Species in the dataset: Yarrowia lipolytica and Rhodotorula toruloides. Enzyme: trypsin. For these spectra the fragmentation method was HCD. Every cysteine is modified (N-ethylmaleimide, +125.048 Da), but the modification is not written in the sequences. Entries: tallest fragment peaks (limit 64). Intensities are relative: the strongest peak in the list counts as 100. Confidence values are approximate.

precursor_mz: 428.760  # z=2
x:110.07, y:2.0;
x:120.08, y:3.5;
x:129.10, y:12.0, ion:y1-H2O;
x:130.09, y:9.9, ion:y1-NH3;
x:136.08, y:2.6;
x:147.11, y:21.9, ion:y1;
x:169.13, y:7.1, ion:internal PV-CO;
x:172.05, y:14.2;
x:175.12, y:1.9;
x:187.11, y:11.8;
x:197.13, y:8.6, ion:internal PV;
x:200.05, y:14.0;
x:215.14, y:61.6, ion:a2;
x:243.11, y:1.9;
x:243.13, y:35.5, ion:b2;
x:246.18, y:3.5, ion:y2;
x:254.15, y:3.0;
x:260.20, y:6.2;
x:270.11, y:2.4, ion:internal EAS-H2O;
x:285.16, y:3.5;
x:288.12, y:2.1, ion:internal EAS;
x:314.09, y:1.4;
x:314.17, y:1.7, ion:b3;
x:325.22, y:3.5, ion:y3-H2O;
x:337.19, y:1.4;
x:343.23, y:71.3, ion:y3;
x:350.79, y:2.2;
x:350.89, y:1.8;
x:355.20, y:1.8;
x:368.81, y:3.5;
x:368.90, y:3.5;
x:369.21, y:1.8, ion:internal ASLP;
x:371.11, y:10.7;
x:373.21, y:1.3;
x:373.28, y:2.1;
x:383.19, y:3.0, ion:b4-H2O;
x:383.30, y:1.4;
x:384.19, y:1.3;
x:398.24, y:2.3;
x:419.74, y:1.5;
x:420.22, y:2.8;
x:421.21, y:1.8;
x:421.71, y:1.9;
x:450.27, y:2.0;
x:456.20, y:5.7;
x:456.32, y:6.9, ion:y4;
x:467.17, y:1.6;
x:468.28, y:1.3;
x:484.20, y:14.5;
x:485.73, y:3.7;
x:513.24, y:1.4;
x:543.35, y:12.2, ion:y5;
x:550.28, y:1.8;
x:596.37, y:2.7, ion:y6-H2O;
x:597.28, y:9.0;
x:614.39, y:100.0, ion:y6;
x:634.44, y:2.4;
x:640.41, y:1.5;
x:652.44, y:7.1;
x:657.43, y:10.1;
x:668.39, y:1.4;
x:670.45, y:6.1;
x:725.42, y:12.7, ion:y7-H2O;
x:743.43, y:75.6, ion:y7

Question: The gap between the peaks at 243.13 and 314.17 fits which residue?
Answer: The interval measures 71.04 and matches alanine (A), residue mass 71.04.

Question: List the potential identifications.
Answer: IEASLPVK
Probability correct: 0.99

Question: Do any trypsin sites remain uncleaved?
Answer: The peptide contains none.

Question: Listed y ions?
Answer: y1, y2, y3, y4, y5, y6 and y7.